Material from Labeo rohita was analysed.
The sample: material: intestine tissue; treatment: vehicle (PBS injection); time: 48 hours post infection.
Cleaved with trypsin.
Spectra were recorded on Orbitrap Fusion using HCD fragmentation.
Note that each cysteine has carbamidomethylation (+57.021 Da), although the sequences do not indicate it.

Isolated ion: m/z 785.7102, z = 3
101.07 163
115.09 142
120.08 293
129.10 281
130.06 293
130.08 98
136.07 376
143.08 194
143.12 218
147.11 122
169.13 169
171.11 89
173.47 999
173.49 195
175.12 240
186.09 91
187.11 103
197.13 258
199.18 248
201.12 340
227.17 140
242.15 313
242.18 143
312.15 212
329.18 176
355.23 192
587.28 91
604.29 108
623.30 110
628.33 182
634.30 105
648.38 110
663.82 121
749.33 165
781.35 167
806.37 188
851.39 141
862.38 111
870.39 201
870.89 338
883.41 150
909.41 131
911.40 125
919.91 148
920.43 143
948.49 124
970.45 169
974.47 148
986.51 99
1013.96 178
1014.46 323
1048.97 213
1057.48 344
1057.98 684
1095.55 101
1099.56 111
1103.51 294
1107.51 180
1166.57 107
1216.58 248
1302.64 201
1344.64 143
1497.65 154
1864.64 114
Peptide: AAVSSTVELSEDEKQFAEQMR
P(correct): 99%
Modifications: none; Formula: C98H159N27O38S; Theoretical neutral mass: 2354.1060 Da; Bond coverage: 12 of 20; Measured neutral mass: 2354.109 Da; Stretches of unproven order: E8-L9, S10-D12, E13-K14, A17-M20
Fragment annotation:
* 175.12 = y1
* 634.30 = y5
* 781.35 = y6
* 909.41 = y7
* 1166.57 = y9
* 1497.65 = y12
* 749.33 = y12²⁺
* 870.39 = y14²⁺
* 919.91 = y15²⁺
* 970.45 = y16²⁺
* 1013.96 = y17²⁺
* 1057.48 = y18²⁺
* 143.08 = b2
* 242.15 = b3
* 329.18 = b4
* 911.40 = y15-NH3²⁺
* 1048.97 = y18-NH3²⁺
* 115.09 = a2
* 101.07 = imm Q
* 120.08 = imm F
* 870.89 = y14²⁺ M+1
* 1014.46 = y17²⁺ M+1
* 1057.98 = y18²⁺ M+1